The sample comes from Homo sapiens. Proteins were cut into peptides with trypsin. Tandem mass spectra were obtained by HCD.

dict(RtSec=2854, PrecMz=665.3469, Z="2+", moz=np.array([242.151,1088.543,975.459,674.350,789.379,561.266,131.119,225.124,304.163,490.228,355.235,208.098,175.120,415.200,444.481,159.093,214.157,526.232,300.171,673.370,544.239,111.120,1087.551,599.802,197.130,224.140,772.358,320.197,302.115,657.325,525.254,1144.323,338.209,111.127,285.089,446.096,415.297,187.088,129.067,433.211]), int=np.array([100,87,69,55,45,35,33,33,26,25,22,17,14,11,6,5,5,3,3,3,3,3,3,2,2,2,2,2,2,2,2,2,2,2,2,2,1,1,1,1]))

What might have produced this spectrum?
LQLWDIAGQ[+0.9840]ER
Est. probability: 99%

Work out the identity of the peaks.
y1 +R at 175.120; y2 +E at 304.163; y3 +Q[+0.9840] at 433.211; y4 +G at 490.228; y5 +A at 561.266; y6 +I at 674.350; y7 +D at 789.379; y8 +W at 975.459; y9 +L at 1088.543; b2 +LQ at 242.151; b3 +L at 355.235; y3-H2O at 415.200; y5-NH3 at 544.239; y6-NH3 at 657.325; y7-NH3 at 772.358; y10-H2O 2+ at 599.802; b2-H2O at 224.140; b2-NH3 at 225.124; b3-NH3 at 338.209; a2 at 214.157; int. AG at 129.067; int. LW at 300.171; int. WD at 302.115; imm W at 159.093

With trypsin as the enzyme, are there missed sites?
Count: 0.

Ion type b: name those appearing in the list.
b2 and b3.

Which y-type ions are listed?
y1, y2, y3, y4, y5, y6, y7, y8 and y9.